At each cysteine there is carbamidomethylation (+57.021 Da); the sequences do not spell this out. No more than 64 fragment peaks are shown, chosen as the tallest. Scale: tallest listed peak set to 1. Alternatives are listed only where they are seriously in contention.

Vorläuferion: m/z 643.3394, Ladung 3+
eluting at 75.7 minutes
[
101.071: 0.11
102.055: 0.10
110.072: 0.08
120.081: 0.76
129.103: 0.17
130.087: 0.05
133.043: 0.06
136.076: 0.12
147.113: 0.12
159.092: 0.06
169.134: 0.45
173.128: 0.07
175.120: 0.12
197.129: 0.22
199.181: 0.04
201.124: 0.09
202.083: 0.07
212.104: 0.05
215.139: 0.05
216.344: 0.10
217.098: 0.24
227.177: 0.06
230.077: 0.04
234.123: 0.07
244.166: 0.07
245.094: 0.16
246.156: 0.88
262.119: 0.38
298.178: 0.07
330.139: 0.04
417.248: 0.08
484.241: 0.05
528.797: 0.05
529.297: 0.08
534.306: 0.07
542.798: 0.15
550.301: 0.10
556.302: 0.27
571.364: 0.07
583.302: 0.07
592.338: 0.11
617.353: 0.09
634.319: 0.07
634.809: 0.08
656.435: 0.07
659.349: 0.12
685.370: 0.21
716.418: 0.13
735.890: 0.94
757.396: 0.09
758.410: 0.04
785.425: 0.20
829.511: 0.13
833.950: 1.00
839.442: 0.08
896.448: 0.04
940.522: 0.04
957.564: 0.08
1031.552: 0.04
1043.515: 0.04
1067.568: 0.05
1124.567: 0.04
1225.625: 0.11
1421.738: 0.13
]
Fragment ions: 175.120 [y1 +R], 246.156 [y2 +A], 542.798 [y9 2+], 592.338 [y10 2+ +V], 685.370 [y12 2+ +GE], 735.890 [y13 2+ +T], 785.425 [y14 2+ +V], 833.950 [y15 2+ +P], 556.302 [y15 3+], 262.119 [b2 +FN], 1067.568 [y9-NH3], 245.094 [b2-NH3], 234.123 [a2], 169.134 [internal PV-CO], 173.128 [internal VT-CO], 197.129 [internal PV], 201.124 [internal VT], 212.104 [internal NP], 298.178 [internal PVT], 484.241 [internal PVTGE], 102.055 [imm(E)], 120.081 [imm(F)], 136.076 [imm(Y)]
Top hit: FNPVTGEVPPRYPLDAR
How sure: 0.99
Chemical formula: C88H134N24O25 | Precursor error: +0.6 ppm | Intensity explained: 66%
Another precursor seems to contribute: SNQQLVDIIEK (2+), giving 147.113 [y1], 202.083 [b2], 330.139 [b3], 617.353 [y5], 716.418 [y6], 957.564 [y8]

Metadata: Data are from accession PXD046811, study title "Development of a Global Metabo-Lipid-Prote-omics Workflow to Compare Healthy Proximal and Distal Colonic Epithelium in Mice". Species of origin: Mus musculus. Experimental condition: genotype: wild type; health: healthy. Digestion protease: trypsin. Fragment spectra were generated by HCD and measured on Q Exactive HF-X.